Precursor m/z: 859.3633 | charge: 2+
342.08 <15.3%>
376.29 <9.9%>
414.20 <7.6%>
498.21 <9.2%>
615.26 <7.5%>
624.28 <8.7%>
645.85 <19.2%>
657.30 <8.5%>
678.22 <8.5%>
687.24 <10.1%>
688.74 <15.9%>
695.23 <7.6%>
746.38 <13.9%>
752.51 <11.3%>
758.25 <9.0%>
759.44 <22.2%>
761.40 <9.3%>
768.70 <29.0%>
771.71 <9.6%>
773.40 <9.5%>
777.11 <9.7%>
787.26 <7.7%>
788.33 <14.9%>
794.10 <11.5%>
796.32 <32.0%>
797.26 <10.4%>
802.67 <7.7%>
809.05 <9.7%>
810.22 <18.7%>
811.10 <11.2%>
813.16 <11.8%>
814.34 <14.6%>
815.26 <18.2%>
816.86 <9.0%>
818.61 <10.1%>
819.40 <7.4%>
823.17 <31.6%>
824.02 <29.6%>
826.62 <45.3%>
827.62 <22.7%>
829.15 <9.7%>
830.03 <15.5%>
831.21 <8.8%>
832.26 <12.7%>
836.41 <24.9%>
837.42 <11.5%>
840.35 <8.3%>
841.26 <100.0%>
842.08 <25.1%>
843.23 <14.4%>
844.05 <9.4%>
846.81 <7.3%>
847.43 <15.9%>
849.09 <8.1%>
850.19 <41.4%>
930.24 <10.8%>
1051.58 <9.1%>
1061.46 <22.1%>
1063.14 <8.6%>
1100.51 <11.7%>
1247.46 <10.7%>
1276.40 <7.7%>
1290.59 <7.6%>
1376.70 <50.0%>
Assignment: [+229.1629]-VLC[+57.0215]GESGEDAEC[+57.0215]Y - 0.99
Modified residues: a TMT 6/10/11-plex tag on the N-terminus, carbamidomethylation on C3 and carbamidomethylation on C12
Calculated monoisotopic mass: 1716.7174 Da
Explained intensity: 22%
Bonds covered: 6 of 12
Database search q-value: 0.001
Protein match: Importin 8 (Ipo8, A0A0G2K6J6)
Organism: Rattus norvegicus
Precursor neutral mass: 1716.712 Da
Termini: one end was not made by the enzyme
Peak labels: {"b11": 1376.70, "precursor-H2O²⁺": 850.19, "b8": 1061.46, "a6": 847.43, "y2": 342.08, "b5": 788.33, "y7": 843.23, "y8": 930.24, "b10": 1247.46, "y7+i": 844.05, "y5": 657.30, "y11": 1276.40, "a2": 414.20}

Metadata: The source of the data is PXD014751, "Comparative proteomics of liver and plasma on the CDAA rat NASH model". The sample originates from Rattus norvegicus. The sample: strain: Han Wistar (RjHan:WI); time: 12 weeks on diet; diet: CDAA and CSAA animals mixed in one TMT plex. Peptides were generated by digestion with trypsin. The fragmentation method was CID, and the measurements were made on Orbitrap Fusion Lumos. Fragments were measured at unit resolution, so match them within 0.5 m/z.